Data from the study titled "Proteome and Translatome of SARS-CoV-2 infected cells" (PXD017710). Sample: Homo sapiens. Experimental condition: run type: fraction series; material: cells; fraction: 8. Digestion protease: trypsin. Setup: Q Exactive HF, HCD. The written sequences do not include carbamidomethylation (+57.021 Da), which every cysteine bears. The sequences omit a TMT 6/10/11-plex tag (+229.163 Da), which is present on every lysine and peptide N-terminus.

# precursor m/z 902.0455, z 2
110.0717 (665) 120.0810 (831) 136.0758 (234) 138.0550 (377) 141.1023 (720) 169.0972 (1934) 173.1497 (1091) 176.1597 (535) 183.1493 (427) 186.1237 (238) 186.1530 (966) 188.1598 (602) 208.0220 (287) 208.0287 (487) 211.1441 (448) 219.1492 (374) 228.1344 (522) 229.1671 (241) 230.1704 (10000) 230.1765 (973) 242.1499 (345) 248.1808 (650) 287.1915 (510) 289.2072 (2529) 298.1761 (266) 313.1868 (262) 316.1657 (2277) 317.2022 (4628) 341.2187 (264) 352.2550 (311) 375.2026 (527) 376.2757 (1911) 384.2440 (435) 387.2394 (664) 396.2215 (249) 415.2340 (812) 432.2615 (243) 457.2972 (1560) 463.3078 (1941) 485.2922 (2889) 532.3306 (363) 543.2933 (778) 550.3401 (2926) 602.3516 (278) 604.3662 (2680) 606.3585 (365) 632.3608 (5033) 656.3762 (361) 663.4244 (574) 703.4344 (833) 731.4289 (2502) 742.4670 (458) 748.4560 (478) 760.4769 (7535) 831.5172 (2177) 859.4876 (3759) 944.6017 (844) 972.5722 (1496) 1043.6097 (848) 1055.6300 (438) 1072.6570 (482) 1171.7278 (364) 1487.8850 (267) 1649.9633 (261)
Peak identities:
ion	m/z
imm. F	120.0810
PA-CO internal	141.1023
PA internal	169.0972
PL-CO internal	183.1493
PL internal	211.1441
VQ internal	228.1344
intact tag	230.1704
QL internal	242.1499
a1	289.2072
PLS internal	298.1761
QLA internal	313.1868
PAF internal	316.1657
b1	317.2022
VQL internal	341.2187
FVQ internal	375.2026
y1	376.2757
PAFV internal	415.2340
a3	457.2972
y2	463.3078
b3	485.2922
y3-H2O	532.3306
PAFVQ internal	543.2933
y3	550.3401
a4	604.3662
b4	632.3608
PAFVQL internal	656.3762
y4	663.4244
a5	703.4344
b5	731.4289
y5-H2O	742.4670
y5	760.4769
y6	831.5172
b6	859.4876
y7	944.6017
b7	972.5722
b8	1043.6097
y8-NH3	1055.6300
y8	1072.6570
y9	1171.7278
Candidate: SPAFVQLAPLSSK
Probability correct: 99%
Alternatives: none found
Chemical formula: C78[13C]8H141N17[15N]2O22
Calculated mass: 1802.0708 Da
Precursor mass error: +3.1 ppm
Bonds covered: 11 of 12
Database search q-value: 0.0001
Organism: Homo sapiens
Neutral mass: 1802.076 Da
Residues whose order the peaks leave open: P2-A3